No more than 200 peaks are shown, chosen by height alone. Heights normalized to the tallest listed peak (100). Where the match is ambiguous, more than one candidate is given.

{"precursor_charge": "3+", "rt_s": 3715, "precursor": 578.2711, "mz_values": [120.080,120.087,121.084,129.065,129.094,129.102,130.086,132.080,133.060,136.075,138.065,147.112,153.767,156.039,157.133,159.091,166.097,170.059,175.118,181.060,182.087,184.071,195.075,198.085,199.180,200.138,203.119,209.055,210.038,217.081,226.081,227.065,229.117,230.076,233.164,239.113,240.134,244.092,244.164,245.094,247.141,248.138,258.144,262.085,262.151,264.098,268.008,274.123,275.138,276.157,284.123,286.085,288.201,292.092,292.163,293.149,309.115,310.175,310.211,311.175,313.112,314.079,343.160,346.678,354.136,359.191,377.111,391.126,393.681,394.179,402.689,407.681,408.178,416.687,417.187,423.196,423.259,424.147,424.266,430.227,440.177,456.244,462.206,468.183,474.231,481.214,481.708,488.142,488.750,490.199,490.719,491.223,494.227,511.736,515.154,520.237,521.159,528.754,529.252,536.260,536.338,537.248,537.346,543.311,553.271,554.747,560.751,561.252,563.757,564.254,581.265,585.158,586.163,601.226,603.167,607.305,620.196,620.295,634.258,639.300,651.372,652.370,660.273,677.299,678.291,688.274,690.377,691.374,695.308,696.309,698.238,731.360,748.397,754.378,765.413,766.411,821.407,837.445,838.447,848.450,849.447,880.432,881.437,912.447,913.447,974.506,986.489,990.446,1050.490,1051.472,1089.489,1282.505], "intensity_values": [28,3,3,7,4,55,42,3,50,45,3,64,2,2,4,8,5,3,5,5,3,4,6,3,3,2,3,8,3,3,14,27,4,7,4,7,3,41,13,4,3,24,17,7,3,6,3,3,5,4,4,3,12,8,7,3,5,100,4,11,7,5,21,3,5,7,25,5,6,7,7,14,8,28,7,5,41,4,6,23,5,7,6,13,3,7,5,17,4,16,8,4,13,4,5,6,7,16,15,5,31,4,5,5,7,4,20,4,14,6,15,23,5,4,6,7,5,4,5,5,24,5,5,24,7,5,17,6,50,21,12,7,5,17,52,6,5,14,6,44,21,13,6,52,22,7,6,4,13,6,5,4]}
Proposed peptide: HTDNINHFFIAM[Oxidation]EK
Confidence: 90%
Precursor error: -7.2 ppm | Intensity explained: 34% | From protein: IQGAP1 (MEDL_1903, A0A8S3PRI4)
Labelled peaks: y1 (147.112), y2 (276.157), y4 (494.227), y5 (607.305), y6 (754.378), b2 (239.113), b3 (354.136), b4 (468.183), b5 (581.265), b6 (695.308), b7(2+) (416.687), b9(2+) (563.757), b10(2+) (620.295), y1-H2O (129.102), y1-NH3 (130.086), y2-H2O (258.144), y3-CH4SO (359.191), y4-CH4SO (430.227), y5-CH4SO (543.311), y6-CH4SO (690.377), y7-CH4SO (837.445), y8-CH4SO (974.506), b4-NH3(2+) (226.081), b6-H2O (677.299), b7-H2O(2+) (407.681), b7-NH3(2+) (408.178), b8-H2O(2+) (481.214), b8-NH3(2+) (481.708), b9-H2O(2+) (554.747), a5 (553.271), int(DNI) (343.160), imm F (120.080), imm F iso1 (121.084), b7(2+) iso1 (417.187), b9(2+) iso1 (564.254), y6-CH4SO iso1 (691.374), b6 iso1 (696.309), y7-CH4SO iso1 (838.447)

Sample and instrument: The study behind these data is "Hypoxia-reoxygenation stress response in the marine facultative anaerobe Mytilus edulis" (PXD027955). Organism of origin: Mytilus edulis. The sample: material: digestive gland mitochondria; extract: phosphoprotein enrichment; treatment: normoxic control. The proteins were cleaved with trypsin. Instrument | Q Exactive.